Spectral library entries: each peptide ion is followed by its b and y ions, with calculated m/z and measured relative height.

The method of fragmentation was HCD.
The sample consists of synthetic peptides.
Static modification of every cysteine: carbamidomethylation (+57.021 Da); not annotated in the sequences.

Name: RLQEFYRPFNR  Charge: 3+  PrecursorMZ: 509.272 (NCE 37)
175.119 38 y1
199.629 2 b3++
264.150 2 b4++
267.145 13 y4++
270.192 10 b2
289.162 6 y2
345.196 3 y5++
398.251 18 b3
426.727 4 y6++
436.230 11 y3
497.267 25 b7++
500.262 31 y7++
527.294 55 b4
533.283 100 y4
545.793 2 b8++
564.783 6 y8++
619.327 10 b9++
628.812 20 y9++
674.362 27 b5
676.349 18 b10++
685.354 40 y10++
837.425 12 b6

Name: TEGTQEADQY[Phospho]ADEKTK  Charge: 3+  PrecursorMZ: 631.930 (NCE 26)
231.098 28 b2
248.160 2 y2
288.119 3 b3
376.255 2 y3
389.167 2 b4
467.700 1 y7++
505.298 3 y4
517.225 1 b5
531.729 3 y8++
589.242 4 y9++
624.761 7 y10++
646.268 1 b6
689.282 6 y11++
691.362 5 y6
753.311 5 y12++
803.835 8 y13++
832.332 100 b8
896.867 5 y15++
934.392 4 y7
1062.450 2 y8
1177.477 3 y9
1248.514 2 y10

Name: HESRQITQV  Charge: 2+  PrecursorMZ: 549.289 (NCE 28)
118.086 2 y1
246.145 14 y2
267.109 39 b2
319.654 4 b5++
347.193 10 y3
354.141 2 b3
376.196 12 b6++
426.720 29 b7++
490.749 100 b8++
510.242 4 b4
638.300 4 b5
744.436 3 y6
751.385 26 b6
831.468 63 y7
852.432 23 b7
960.511 59 y8
980.491 7 b8

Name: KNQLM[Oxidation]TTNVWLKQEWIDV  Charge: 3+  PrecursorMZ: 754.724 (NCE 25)
118.086 19 y1
233.113 100 y2
346.197 12 y3
523.769 27 b9++
532.277 8 y4
616.808 8 b10++
631.323 12 b5
673.350 12 b11++
737.398 12 b12++
865.948 54 b14++
917.473 12 y7
947.461 12 b8
958.988 58 b15++
1015.530 58 b16++
1030.557 8 y8
1046.530 23 b9
1073.043 31 b17++
1216.636 8 y9
1232.609 4 b10
1345.693 8 b11

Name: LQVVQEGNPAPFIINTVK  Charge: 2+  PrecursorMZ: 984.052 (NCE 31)
147.113 3 y1
242.150 100 b2
246.181 4 y2
341.218 68 b3
347.229 4 y3
440.287 12 b4
461.272 21 y4
550.329 2 y10++
568.345 4 b5
574.356 20 y5
687.440 7 y6
697.388 6 b6
754.409 4 b7
834.508 2 y7
868.452 4 b8
931.561 43 y8
1002.598 5 y9
1036.542 2 b10
1099.651 63 y10
1213.694 6 y11
1270.715 18 y12
1399.758 11 y13
1527.817 7 y14
1626.885 3 y15

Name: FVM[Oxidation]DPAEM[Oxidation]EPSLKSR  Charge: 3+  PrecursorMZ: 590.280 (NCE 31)
175.119 2 y1
247.144 16 b2
262.151 5 y2
344.211 11 y6++
390.246 4 y3
394.180 6 b3
482.250 3 y8++
503.330 2 y4
509.206 5 b4
546.771 5 y9++
582.290 6 y10++
590.362 2 y5
630.816 100 y11++
677.296 2 b6
687.415 34 y6
688.330 23 y12++
761.847 39 y13++
806.339 3 b7
811.382 4 y14++
816.457 9 y7
963.493 8 y8
1092.535 5 y9
1163.573 3 y10
1260.625 3 y11

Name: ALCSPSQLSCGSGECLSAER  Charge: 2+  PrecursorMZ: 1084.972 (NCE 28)
175.119 11 y1
185.128 7 b2
304.162 9 y2
345.159 20 b3
375.199 14 y3
432.191 12 b4
462.231 26 y4
575.315 6 y5
616.276 3 b6
735.345 18 y6
744.334 11 b7
857.419 22 b8
864.388 6 y7
869.380 100 y16++
912.896 32 y17++
921.409 21 y8
944.451 8 b9
992.911 35 y18++
1008.441 13 y9
1065.463 35 y10
1104.481 6 b10
1225.494 32 y11
1248.535 3 b12
1312.526 82 y12
1425.610 27 y13
1553.668 3 y14
1640.700 3 y15
1707.714 3 b16
1737.753 14 y16

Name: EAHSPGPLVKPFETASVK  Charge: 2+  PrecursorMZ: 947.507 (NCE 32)
147.113 9 y1
246.181 5 y2
333.213 12 y3
338.146 72 b3
404.250 7 y4
425.178 77 b4
505.298 9 y5
522.231 2 b5
579.252 7 b6
634.341 3 y6
658.385 5 y12++
686.895 4 y13++
735.422 35 y14++
778.938 25 y15++
781.409 5 y7
789.389 4 b8
824.920 5 b16++
847.467 21 y16++
874.454 5 b17++
878.462 57 y8
882.986 6 y17++
888.457 12 b9
1006.557 27 y9
1016.552 7 b10
1105.625 10 y10
1218.709 2 y11
1260.674 1 b12
1315.762 14 y12
1372.783 14 y13
1389.716 3 b13
1469.836 100 y14
1556.868 20 y15
1561.801 2 b15

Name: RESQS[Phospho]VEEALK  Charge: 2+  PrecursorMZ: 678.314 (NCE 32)
147.113 100 y1
260.197 60 y2
286.151 19 b2
331.234 39 y3
460.277 31 y4
501.242 16 b4
513.200 9 b8++
589.319 15 y5
688.388 15 y6
767.308 7 b6
896.351 28 b7
1025.394 42 b8
1096.431 55 b9
1209.515 25 b10